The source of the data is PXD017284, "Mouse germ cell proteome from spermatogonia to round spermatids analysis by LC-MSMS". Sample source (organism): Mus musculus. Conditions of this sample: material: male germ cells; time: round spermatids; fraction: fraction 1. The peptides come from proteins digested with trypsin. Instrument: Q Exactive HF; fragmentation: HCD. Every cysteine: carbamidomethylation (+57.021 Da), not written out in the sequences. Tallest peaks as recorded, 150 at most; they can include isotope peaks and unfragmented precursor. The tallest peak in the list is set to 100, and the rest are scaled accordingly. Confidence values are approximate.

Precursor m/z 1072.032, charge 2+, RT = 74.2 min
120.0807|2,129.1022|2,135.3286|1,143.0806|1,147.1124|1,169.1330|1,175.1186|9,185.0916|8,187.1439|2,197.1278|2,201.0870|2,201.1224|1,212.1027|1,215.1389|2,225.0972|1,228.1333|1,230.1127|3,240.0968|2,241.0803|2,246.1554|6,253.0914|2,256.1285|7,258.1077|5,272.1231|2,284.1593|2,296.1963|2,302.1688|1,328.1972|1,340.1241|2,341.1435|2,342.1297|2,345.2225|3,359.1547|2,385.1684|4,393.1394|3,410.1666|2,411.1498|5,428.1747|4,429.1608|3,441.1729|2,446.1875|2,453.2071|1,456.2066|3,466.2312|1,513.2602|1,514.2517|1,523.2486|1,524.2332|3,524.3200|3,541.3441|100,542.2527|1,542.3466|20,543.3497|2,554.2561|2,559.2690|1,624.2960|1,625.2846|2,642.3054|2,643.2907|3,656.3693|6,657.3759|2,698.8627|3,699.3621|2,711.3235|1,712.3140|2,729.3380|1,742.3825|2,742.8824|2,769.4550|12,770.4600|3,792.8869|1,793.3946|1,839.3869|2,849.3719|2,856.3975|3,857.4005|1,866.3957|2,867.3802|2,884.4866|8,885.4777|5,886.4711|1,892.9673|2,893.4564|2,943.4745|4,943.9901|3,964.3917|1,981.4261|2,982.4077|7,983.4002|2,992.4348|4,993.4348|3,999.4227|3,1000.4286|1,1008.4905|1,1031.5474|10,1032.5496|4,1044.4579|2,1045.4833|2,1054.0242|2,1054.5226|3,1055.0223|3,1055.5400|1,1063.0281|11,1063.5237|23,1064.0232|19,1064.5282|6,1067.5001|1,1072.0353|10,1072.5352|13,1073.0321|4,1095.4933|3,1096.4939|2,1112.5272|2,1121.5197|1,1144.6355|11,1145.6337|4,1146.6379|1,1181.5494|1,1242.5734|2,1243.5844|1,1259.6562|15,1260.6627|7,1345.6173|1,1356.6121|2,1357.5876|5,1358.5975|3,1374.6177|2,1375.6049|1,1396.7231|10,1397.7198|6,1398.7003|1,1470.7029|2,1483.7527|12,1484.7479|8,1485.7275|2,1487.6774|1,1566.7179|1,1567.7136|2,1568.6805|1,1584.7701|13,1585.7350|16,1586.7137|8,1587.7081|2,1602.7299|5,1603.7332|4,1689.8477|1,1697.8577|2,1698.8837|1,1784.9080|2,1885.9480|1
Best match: QETSLTSHDLFDIDPVVAR
Confidence: secure
Calculated mass: 2142.0593 Da
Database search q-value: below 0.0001
Protein: E3 ubiquitin-protein ligase TRIP12 (Trip12, G5E870)
Residues: 1762-1780
Protein's organism: Mus musculus
Peak assignments:
ion	m/z
y5	541.3441
precursor-NH3^2+	1063.5237
y5 13C	542.3466
precursor-NH3^2+ 13C	1064.0232
y11	1259.6562
y14	1584.7701
precursor^2+ 13C	1072.5352
y13	1483.7527
y7	769.4550
precursor-H2O^2+	1063.0281
y10	1144.6355
y9	1031.5474
precursor^2+	1072.0353
y12	1396.7231
y1	175.1186
y8	884.4866
y13 13C	1484.7479
y11 13C	1260.6627
b9-NH3	982.4077
y12 13C	1397.7198
y6	656.3693
precursor-NH3^2+ 13C2	1064.5282
y2	246.1554
b14	1602.7299
b12-NH3	1357.5876
b2	258.1077
b4-H2O	428.1747
y10 13C	1145.6337
precursor^2+ 13C2	1073.0321
y17^2+	943.4745
b14 13C	1603.7332
y9 13C	1032.5496
b10-NH3	1095.4933
y7 13C	770.4600
y3	345.2225
b9	999.4227
b12-NH3 13C	1358.5975
b6-NH3	643.2907
y12^2+	698.8627
y5-NH3	524.3200
a2	230.1127
b4-NH3	429.1608
b10	1112.5272
b3	359.1547
b11-NH3	1242.5734
b12	1374.6177
b2-H2O	240.0968
y16^2+	892.9673
b12-H2O	1356.6121
b8-NH3	867.3802
int HD	253.0914
b4	446.1875
y13^2+	742.3825
y6 13C	657.3759
b9-H2O	981.4261
b8-H2O	866.3957
b3-H2O	341.1435
b2-NH3	241.0803
int LT	215.1389
b3-NH3	342.1297
int PVV	296.1963
int SHD	340.1241
int PV	197.1278
int TSHD	441.1729
b10-NH3 13C	1096.4939
int LT-CO	187.1439
y16	1784.9080
y5 13C2	543.3497
immonium F	120.0807
y13^2+ 13C	742.8824
y12^2+ 13C	699.3621
int TSL-H2O	284.1593
b6-H2O	642.3054
y15	1697.8577
b5-NH3	542.2527
b13	1487.6774
int SH	225.0972
b7-H2O	729.3380
int PV-CO	169.1330
b11-NH3 13C	1243.5844
y3-NH3	328.1972
b9 13C	1000.4286
y10 13C2	1146.6379
int TSL	302.1688
b5	559.2690
y17	1885.9480
int SL	201.1224
int SHDL	453.2071